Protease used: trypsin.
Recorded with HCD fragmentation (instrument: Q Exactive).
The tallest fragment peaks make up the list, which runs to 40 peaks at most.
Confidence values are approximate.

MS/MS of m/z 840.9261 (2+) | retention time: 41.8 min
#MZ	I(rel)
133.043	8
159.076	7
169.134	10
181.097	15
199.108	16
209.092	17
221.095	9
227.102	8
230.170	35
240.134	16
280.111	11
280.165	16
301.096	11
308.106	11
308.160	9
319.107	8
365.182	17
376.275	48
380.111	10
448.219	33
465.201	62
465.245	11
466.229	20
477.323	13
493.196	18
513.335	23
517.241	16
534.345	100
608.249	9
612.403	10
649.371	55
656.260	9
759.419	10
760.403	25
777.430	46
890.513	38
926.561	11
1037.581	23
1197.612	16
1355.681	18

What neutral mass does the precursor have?
From (m/z − 1.00728) × 2 we get 1679.838 Da.

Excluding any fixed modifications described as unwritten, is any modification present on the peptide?
Yes, list carbamidomethylation on C6 and a TMT 6/10/11-plex tag on K13.

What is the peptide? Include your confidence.
EPVGTC(+57.02)FLQDGTK(+229.16)
Certainty: almost certain

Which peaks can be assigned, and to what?
133.043 imm. C(cam), 159.076 internal-GT, 199.108 a_2, 209.092 b_2-H2O, 227.102 b_2, 230.170 tag ion, 280.111 internal-C(+57.02)F-CO, 301.096 internal-GTC(+57.02)-H2O, 308.106 internal-C(+57.02)F, 308.160 b_3-H2O, 319.107 internal-GTC(+57.02), 365.182 b_4-H2O, 376.275 y_1, 466.229 b_5-H2O, 477.323 y_2, 534.345 y_3, 649.371 y_4, 759.419 y_5-H2O, 760.403 y_5-NH3, 777.430 y_5, 890.513 y_6, 1037.581 y_7, 1197.612 y_8, 1355.681 y_10

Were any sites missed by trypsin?
No, none.

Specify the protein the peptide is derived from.
Integrin subunit alpha V (Itgav, F1LZX9), residues 153 to 165 (not unique: other genes encoding it, 1).

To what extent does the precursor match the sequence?
The calculated value is m/z 840.9269, and the resulting error is -0.9 ppm.

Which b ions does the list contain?
b2.